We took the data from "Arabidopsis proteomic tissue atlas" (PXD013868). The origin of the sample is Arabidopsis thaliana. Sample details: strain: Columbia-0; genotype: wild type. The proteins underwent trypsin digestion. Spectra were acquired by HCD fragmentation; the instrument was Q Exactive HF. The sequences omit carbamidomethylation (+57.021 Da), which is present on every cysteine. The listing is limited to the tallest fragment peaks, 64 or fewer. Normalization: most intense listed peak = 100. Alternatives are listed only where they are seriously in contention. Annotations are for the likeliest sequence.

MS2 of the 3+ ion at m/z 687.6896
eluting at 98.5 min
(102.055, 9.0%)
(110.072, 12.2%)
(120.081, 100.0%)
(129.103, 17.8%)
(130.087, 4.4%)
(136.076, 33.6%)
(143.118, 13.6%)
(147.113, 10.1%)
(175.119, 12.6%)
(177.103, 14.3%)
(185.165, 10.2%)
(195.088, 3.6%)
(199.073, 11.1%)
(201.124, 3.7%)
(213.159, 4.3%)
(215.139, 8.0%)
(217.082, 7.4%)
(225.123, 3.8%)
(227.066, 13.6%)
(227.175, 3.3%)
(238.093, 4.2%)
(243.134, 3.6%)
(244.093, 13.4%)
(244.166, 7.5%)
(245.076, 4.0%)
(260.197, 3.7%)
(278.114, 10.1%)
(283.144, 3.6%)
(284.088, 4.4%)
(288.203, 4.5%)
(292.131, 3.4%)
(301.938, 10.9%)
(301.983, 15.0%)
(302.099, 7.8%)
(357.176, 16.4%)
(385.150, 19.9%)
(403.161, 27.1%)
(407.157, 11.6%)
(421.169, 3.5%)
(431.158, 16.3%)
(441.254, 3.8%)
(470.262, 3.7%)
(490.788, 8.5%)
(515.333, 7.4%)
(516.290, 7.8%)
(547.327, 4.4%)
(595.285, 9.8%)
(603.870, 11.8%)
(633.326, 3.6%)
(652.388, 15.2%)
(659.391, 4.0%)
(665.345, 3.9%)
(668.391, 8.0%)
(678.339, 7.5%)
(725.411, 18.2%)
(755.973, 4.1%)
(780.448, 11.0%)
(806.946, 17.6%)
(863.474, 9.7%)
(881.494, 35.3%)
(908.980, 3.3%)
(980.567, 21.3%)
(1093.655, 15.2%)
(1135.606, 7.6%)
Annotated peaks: Imm-F (120.081) | y7 (881.494) | Imm-Y (136.076) | y8 (980.567) | y12++ (725.411) | y13++ (806.946) | NEL internal (357.176) | b4-H2O (431.158) | y5 (652.388) | y9 (1093.655) | b2-H2O (227.066) | NE internal (244.093) | y1 (175.119) | Imm-H (110.072) | y10++ (603.870) | YNE internal (407.157) | y6 (780.448) | LV-CO internal (185.165) | YN internal (278.114) | y7-H2O (863.474) | a1 (102.055) | y8++ (490.788) | EL-CO internal (215.139) | y11++ (668.391) | b3 (302.099) | y4 (515.333) | a2 (217.082) | y2 (288.203) | b3-H2O (284.088) | y9++ (547.327) | LV internal (213.159) | b2 (245.076) | y11-H2O++ (659.391) | y7++ (441.254) | EL-H2O internal (225.123) | VT internal (201.124) | NELL internal (470.262) | EL internal (243.134) | y15++ (908.980) | LL internal (227.175)
Likeliest peptide: EDGFYNELLVTQHNILR
Confidence in the match: 90%
Modifications: none | Formula: C92H141N25O29 | Matched intensity: 70% | Bonds covered: 14 of 16 | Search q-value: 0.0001 | Measured neutral mass: 2060.047 Da